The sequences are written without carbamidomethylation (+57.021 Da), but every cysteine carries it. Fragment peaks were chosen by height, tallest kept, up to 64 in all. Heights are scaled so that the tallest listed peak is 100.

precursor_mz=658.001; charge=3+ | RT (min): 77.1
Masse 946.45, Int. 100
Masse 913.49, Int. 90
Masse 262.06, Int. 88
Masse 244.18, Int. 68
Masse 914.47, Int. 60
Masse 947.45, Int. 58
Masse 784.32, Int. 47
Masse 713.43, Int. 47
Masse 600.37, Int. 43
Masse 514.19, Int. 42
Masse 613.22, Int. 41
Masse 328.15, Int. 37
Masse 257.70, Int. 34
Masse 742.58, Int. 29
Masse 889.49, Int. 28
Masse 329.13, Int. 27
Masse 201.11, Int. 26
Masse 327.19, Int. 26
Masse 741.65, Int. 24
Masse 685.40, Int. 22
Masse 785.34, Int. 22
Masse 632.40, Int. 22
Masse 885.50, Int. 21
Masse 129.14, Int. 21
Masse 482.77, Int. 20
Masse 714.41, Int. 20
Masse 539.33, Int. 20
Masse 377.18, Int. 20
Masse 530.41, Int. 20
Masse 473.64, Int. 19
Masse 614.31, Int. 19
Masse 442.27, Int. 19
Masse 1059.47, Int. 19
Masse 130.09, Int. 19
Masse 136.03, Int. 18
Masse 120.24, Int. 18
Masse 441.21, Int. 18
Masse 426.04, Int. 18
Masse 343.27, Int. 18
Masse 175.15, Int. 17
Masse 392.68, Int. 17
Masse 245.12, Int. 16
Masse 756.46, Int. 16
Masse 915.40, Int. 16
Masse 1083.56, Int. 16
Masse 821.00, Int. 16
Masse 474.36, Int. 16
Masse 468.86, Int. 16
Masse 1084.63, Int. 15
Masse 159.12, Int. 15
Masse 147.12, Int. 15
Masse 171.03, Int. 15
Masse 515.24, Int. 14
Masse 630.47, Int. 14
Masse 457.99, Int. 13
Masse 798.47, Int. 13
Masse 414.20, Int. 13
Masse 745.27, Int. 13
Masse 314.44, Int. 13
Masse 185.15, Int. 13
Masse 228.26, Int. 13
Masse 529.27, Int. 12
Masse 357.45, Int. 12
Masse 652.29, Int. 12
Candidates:
#1 DRLGSALAEIGFEVHDSR, probability 99%
Molecular formula: C84H134N26O29
Explained intensity: 62%
Cleavages seen: 13 of 17
Protein's organism: Mycolicibacterium smegmatis
Order not fixed by the main ion series: D1-G4, F12-E13
Fragment matches: 120.24 [imm(F)]; 175.15 [y_1]; 244.18 [a_2]; 257.70 [y_4²⁺]; 262.06 [y_2]; 357.45 [b_7²⁺]; 377.18 [y_3]; 392.68 [b_8²⁺]; 442.27 [b_4]; 514.19 [y_4]; 515.24 [y_4 M+1]; 529.27 [b_5]; 530.41 [y_9²⁺]; 600.37 [b_6]; 613.22 [y_5]; 614.31 [y_5 M+1]; 630.47 [y_11²⁺]; 652.29 [p-H2O³⁺]; 713.43 [b_7]; 714.41 [b_7 M+1]; 784.32 [b_8]; 785.34 [b_8 M+1]; 798.47 [b_15²⁺]; 889.49 [y_7]; 913.49 [b_9]; 914.47 [b_9 M+1]; 946.45 [y_8]; 947.45 [y_8 M+1]; 1059.47 [y_9]; 1083.56 [b_11]

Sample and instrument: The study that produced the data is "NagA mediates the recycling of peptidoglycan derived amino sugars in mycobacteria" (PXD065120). The material is from Mycolicibacterium smegmatis. The sample: material: whole cells; medium: Middlebrook 7H9; time: mid-exponential phase (OD600 0.8); genotype: nagA deletion mutant. The protease here was trypsin. Analysis was carried out on Orbitrap Fusion. Fragment masses are of low resolution, good to about 0.5 m/z.